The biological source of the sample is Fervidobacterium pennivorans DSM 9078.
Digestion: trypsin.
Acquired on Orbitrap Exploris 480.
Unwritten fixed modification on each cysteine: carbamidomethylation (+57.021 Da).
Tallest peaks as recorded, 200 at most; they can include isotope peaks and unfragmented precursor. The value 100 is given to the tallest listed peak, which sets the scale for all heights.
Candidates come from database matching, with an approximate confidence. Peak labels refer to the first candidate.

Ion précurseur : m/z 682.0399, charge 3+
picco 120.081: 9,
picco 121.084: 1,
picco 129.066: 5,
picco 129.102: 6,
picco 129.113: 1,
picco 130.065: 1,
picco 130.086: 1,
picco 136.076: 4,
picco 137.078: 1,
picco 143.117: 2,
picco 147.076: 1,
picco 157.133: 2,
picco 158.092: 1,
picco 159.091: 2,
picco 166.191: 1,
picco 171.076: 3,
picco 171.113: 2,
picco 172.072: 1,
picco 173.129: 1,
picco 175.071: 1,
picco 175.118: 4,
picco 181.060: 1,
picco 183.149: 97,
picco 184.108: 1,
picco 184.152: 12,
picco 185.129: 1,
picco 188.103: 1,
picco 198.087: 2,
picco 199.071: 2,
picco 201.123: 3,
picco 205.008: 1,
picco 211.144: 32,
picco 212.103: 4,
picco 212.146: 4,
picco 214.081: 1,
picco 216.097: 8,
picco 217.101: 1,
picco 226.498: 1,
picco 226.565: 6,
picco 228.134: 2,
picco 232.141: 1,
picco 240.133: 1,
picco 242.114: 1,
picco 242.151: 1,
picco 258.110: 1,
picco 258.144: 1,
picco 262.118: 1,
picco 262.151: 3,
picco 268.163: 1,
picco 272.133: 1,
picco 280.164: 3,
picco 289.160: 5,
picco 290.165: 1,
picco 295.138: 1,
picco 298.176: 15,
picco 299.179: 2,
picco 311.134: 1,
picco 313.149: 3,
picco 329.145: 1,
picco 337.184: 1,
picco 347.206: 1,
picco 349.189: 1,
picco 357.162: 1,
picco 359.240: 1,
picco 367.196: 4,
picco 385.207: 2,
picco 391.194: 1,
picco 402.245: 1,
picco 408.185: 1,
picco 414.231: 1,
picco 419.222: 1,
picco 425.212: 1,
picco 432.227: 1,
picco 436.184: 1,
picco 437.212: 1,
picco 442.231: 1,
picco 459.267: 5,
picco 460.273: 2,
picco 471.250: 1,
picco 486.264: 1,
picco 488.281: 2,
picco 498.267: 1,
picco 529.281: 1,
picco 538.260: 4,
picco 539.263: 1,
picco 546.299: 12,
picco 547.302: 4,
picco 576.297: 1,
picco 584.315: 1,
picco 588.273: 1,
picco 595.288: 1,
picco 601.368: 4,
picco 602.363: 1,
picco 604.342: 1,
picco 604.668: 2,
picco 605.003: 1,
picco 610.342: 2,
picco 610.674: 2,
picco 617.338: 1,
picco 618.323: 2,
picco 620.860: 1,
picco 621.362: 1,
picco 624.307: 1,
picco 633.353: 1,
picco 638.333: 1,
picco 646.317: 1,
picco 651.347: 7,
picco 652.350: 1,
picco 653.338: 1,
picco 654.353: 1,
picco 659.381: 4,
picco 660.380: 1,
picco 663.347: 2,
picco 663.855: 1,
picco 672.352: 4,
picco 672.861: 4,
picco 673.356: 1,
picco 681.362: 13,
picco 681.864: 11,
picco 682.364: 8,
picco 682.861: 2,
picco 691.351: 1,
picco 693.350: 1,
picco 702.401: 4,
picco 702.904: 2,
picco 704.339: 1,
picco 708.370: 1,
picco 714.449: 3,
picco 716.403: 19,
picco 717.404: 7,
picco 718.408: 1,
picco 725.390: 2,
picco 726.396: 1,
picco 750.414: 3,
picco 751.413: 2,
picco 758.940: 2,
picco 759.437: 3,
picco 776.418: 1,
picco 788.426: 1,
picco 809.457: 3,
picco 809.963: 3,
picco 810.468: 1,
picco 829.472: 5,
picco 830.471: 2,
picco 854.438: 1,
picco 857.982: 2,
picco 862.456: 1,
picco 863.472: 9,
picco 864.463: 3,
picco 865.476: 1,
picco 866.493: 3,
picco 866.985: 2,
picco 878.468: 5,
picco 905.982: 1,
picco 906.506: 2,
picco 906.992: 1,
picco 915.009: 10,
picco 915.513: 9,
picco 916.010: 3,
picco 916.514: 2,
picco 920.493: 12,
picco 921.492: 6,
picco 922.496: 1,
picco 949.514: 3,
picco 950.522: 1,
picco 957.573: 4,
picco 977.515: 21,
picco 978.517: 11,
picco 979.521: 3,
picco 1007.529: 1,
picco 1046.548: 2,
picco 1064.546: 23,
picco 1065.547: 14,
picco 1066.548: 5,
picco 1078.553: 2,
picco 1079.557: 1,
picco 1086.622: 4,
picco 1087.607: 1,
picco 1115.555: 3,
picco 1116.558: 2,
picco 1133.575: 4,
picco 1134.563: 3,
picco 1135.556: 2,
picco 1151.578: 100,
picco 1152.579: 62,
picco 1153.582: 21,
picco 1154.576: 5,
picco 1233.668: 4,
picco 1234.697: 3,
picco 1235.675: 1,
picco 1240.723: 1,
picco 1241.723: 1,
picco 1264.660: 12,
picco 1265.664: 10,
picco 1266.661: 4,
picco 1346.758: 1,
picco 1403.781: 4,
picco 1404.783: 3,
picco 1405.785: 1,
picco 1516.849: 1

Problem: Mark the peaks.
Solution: 175.118 is y1 +R | 359.240 is y3 +IA | 488.281 is y4 +E | 601.368 is y5 +L | 714.449 is y6 +I | 829.472 is y7 +D | 957.573 is y8 +K | 1086.622 is y9 +E | 1233.668 is y10 +F | 617.338 is y10++ | 1346.758 is y11 +L | 1403.781 is y12 +G | 702.401 is y12++ | 1516.849 is y13 +L | 758.940 is y13++ | 809.457 is y14++ +T | 866.493 is y15++ +N | 915.009 is y16++ +P | 610.342 is y16+++ | 216.097 is b2 +TN | 313.149 is b3 +P | 158.092 is y1-NH3 | 471.250 is y4-NH3 | 750.414 is y13-NH3++ | 857.982 is y15-NH3++ | 906.506 is y16-NH3++ | 198.087 is b2-H2O | 199.071 is b2-NH3 | 295.138 is b3-H2O | 624.307 is b6-NH3 | 188.103 is a2 | 120.081 is immonium F | 129.113 is immonium R | 121.084 is immonium F isotope | 217.101 is b2 isotope | 610.674 is y16+++ isotope | 702.904 is y12++ isotope | 759.437 is y13++ isotope | 809.963 is y14++ isotope | 810.468 is y14++ 2nd isotope | 830.471 is y7 isotope | 915.513 is y16++ isotope | 916.010 is y16++ 2nd isotope | 916.514 is y16++ 3rd isotope | 1404.783 is y12 isotope | 1405.785 is y12 2nd isotope

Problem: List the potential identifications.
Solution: TNPNTLGLFEKDILEIAR (prob. 99%)